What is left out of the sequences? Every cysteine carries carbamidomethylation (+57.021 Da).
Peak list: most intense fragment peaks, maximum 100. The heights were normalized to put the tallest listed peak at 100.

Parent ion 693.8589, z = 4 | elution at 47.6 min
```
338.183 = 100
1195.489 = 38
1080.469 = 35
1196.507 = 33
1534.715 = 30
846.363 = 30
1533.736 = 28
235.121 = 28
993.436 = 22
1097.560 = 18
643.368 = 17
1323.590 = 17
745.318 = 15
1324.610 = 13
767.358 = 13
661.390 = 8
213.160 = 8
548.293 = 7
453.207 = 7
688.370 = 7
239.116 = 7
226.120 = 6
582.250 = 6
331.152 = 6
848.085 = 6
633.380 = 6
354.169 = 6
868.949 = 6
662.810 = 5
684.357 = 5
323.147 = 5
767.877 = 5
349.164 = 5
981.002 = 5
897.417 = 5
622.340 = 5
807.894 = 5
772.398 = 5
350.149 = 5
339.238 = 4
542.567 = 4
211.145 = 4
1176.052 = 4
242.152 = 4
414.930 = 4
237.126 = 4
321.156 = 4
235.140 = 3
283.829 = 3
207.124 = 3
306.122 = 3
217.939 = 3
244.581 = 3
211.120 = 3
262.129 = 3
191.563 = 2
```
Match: VIQTHPHANKLPLKDSFTYEDYR
Chance of being right: 99%
Chemical formula: C126H190N34O37
Precursor error: +1.2 ppm
Share of listed intensity explained: 65%
Backbone bonds with an ion: 12 of 22
Protein's organism: Homo sapiens
Observed mass: 2771.406 Da
Order not shown by the fragments: V1-I2, Q3-H5, P6-L11, P12-L13, Y22-R23
Peak annotations: 207.124 int(HP-CO); 211.120 int(TH-CO); 211.145 int(LP); 213.160 b2; 235.121 int(HP); 239.116 int(TH); 242.152 int(IQ); 321.156 y2-NH3; 323.147 int(HAN); 338.183 y2; 339.238 int(KLP); 453.207 y3; 548.293 int(PHANK); 582.250 y4; 688.370 int(PLKDSF); 745.318 y5; 767.358 y12²⁺; 846.363 y6; 993.436 y7; 1080.469 y8; 1097.560 y18²⁺; 1195.489 y9; 1323.590 y10; 1533.736 y12

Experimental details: The specimen is from Homo sapiens. Recorded for this sample: material: cultured colon cancer cells; method: Q Exactive LC-MS/MS. Digestion: trypsin. MS2 fragmentation method: HCD.